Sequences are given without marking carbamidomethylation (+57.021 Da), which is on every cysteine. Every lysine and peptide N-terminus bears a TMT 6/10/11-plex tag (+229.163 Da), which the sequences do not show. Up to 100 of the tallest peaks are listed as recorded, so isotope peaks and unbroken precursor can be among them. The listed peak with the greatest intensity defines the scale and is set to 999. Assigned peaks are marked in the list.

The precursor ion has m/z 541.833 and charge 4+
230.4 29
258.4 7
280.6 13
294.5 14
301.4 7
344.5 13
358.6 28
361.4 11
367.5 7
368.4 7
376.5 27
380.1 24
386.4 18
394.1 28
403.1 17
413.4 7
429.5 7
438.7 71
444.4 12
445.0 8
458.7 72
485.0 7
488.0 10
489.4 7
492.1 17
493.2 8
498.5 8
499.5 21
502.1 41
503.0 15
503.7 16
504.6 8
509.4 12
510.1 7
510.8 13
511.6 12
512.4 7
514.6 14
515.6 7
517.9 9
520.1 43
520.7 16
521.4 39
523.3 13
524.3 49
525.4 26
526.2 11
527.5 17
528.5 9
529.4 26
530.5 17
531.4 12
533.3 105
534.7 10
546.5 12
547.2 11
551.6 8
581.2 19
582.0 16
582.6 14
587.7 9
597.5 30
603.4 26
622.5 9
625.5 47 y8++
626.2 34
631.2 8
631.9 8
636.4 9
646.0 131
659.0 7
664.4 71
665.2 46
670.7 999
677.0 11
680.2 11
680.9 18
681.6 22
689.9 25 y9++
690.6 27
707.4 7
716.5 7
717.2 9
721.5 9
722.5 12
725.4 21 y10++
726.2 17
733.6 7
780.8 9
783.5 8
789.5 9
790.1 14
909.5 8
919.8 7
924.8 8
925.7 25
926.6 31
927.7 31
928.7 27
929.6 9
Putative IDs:
#1 KQAESASEAAKK	0.90
PTMs: only the fixed ones | Molecular formula: C83[13C]16H170N20[15N]4O28 | Monoisotopic mass: 2163.3035 Da | Explained intensity: 3% | Backbone bonds with an ion: 3 of 11 | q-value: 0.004 | Source protein: B-cell receptor-associated protein 31 (BCAP31, P51572) | Position in protein: 138-149 | Precursor neutral mass: 2163.303 Da

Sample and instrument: Organism of origin: Homo sapiens. The enzyme used for digestion was trypsin. Tandem mass spectra were obtained on Orbitrap Fusion Lumos by means of CID fragmentation. Fragment m/z values are accurate only to about 0.5.